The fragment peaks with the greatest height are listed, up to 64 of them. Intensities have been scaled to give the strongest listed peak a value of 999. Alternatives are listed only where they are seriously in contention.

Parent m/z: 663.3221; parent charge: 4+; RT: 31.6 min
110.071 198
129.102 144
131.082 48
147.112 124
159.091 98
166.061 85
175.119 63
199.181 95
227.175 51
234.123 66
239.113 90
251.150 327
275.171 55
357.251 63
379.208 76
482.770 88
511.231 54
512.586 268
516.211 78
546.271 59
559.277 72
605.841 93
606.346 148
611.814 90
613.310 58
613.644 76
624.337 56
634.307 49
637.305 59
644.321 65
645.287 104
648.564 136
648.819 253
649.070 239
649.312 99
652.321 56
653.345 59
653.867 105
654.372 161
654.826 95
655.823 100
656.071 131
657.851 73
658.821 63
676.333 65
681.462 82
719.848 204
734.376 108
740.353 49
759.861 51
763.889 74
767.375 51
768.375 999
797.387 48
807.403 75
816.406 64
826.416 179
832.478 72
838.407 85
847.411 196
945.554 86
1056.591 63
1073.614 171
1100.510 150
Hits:
1. QHYVLAGGMGTPSEEEPSRPSPAPR	90%
Chemical formula: C113H176N34O38S
Calculated monoisotopic mass: 2649.2605 Da
Mass error: -0.5 ppm
Matched intensity: 37%
Cleavages seen: 10 of 24
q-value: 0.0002
Source protein: Huntingtin-interacting protein 1-related protein (Hip1r, Q9JKY5)
Position in protein: 1007-1031
Protein's organism: Mus musculus
Precursor neutral mass: 2649.259 Da
Fragment assignments: y1 175.119 | y6 624.337 | y9²⁺ 482.770 | y11²⁺ 611.814 | y12²⁺ 676.333 | y13²⁺ 719.848 | y14²⁺ 768.375 | y14³⁺ 512.586 | y15³⁺ 546.271 | y16²⁺ 847.411 | b8 826.416 | y14-NH3²⁺ 759.861 | y16-H2O²⁺ 838.407 | b4-NH3 511.231 | parent-H2O⁴⁺ 658.821 | imm. H 110.071

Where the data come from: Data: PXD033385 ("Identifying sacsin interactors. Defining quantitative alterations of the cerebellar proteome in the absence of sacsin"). Species listed for the study: Homo sapiens and Mus musculus. Experimental condition: strain: C57BL/6; material: cerebellum; genotype: wild type; extract: whole tissue lysate (8 M urea); method: Orbitrap Exploris 480. Proteolysis: trypsin. Ions fragmented via HCD.